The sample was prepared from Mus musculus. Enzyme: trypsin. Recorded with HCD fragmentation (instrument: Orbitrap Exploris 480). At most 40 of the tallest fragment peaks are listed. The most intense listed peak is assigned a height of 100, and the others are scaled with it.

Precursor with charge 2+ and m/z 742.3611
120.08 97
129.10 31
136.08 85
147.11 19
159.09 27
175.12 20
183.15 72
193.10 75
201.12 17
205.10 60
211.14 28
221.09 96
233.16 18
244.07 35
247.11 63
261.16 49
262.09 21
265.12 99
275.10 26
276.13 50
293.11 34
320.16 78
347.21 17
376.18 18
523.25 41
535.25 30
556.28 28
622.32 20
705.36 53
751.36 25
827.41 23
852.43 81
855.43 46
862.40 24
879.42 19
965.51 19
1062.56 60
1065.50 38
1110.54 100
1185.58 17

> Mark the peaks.
y1 +K = 147.11, y2 +N = 261.16, y3 +D = 376.18, y4 +F = 523.25, y5 +V = 622.32, y6 +E = 751.36, y7 +Q = 879.42, y8 +W = 1065.50, b2 +GY = 221.09, b3 +V = 320.16, y1-H2O = 129.10, a2 = 193.10, F immonium = 120.08, Y immonium = 136.08, W immonium = 159.09

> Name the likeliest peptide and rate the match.
GYVVWQEVFDNK, 99%